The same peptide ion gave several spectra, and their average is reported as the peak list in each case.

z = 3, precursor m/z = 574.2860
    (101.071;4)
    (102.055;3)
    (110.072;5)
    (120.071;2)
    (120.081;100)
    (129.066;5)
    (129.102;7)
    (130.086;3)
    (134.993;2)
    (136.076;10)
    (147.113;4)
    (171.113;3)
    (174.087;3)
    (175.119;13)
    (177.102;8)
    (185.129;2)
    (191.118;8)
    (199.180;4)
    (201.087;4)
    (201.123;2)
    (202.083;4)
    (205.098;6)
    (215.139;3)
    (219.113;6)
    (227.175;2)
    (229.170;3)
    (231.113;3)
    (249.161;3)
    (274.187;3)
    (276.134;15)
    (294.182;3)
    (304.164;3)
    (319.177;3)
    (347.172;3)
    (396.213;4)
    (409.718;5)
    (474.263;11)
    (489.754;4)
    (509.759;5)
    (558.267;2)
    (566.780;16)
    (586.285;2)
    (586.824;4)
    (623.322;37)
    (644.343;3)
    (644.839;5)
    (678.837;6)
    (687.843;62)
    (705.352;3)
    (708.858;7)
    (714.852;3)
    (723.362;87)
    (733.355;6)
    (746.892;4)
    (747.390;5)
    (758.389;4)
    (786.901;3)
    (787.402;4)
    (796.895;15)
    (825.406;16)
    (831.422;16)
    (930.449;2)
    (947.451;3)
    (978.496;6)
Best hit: AGFAELNAEERNLMR (prob. 99%)
Elemental formula: C72H117N23O24S
Theoretical neutral mass: 1719.8363 Da
Matched intensity: 72%
Bonds covered: 9 of 14
Residues whose order the peaks leave open: A8-E9, E10-M14
Assignments:
- a2, 101.07
- imm E, 102.06
- imm F, 120.08
- b2, 129.07
- y1, 175.12
- internal GF-CO, 177.10
- internal FA-CO, 191.12
- internal AE, 201.09
- internal GF, 205.10
- internal FA, 219.11
- b3, 276.13
- a4, 319.18
- b4, 347.17
- y6++, 409.72
- y8++, 509.76
- y9-NH3++, 558.27
- y9++, 566.78
- y10++, 623.32
- y11-H2O++, 678.84
- y11++, 687.84
- y12-NH3++, 714.85
- y12++, 723.36
- y13++, 796.90
- y14++, 825.41
- y7-NH3, 930.45

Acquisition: This one is from Escherichia coli. Spectra were acquired by HCD fragmentation.